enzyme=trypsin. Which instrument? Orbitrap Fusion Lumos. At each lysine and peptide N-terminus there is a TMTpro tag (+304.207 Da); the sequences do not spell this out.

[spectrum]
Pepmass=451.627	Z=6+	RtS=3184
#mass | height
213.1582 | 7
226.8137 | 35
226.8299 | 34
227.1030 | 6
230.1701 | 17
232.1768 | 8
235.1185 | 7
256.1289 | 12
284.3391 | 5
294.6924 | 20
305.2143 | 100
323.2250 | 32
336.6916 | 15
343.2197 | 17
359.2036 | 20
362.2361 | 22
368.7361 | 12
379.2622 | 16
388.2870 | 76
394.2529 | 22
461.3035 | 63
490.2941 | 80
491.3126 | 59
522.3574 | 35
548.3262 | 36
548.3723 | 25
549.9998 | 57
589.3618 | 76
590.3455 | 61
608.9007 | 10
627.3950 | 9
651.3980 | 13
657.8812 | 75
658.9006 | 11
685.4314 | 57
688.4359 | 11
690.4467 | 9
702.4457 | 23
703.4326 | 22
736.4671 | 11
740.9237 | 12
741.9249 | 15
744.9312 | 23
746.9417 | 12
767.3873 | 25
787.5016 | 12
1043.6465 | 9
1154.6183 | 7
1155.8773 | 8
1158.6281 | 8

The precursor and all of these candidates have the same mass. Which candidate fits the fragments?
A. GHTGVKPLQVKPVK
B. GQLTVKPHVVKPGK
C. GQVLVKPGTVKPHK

Answer C: GQVLVKPGTVKPHK.

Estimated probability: 99%
What each peak is: int. PGT (256.1289); y2++ (294.6924); whole tag (305.2143); y3++ (343.2197); b1 (362.2361); b2 (490.2941); y8+++ (491.3126); b3 (589.3618); y5++ (608.9007); y3 (685.4314); int. KPGT (688.4359); int. GTVK (690.4467); b4 (702.4457); y8++ (736.4671); int. PGTVK (787.5016)